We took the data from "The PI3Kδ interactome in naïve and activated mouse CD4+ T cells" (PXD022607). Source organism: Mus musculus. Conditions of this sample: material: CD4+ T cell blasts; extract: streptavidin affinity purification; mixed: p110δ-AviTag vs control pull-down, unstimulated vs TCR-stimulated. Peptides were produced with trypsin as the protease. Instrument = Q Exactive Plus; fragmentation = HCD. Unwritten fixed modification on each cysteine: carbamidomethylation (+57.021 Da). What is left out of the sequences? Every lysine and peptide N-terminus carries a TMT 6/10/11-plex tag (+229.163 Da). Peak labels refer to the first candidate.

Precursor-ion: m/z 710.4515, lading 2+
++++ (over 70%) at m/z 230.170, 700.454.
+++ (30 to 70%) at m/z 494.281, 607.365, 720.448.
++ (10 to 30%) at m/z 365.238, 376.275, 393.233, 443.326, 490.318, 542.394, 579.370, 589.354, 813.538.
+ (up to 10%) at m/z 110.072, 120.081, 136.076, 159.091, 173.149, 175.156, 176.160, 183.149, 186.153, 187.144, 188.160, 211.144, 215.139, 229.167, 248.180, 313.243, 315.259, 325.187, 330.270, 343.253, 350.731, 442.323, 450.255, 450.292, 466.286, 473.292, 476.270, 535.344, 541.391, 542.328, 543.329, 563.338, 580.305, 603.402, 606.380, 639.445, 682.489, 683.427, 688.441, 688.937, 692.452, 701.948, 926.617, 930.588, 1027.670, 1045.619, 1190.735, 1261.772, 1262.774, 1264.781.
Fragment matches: 376.275 y1, 490.318 y2, 603.402 y3, 700.454 y4, 350.731 y4^2, 813.538 y5, 926.617 y6, 1027.670 y7, 393.233 b1, 494.281 b2, 607.365 b3, 720.448 b4, 930.588 b6, 473.292 y2-NH3, 683.427 y4-NH3, 476.270 b2-H2O, 589.354 b3-H2O, 365.238 a1, 466.286 a2, 579.370 a3, 692.452 a4, 183.149 IP-CO internal, 187.144 TI-CO internal, 211.144 IP internal, 215.139 TI internal, 325.187 PLN internal, 136.076 Y immonium, 230.170 whole tag
Proposed peptide: YTIIPLNK (prob. 0.99)
PTMs: only the fixed ones
Monoisotopic mass: 1418.8903 Da
Precursor error: -1.3 ppm
Share of listed intensity explained: 75%
Bonds covered: 7 of 7
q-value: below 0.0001
Species: Mus musculus
Neutral mass: 1418.888 Da
Residues the ladder does not order: none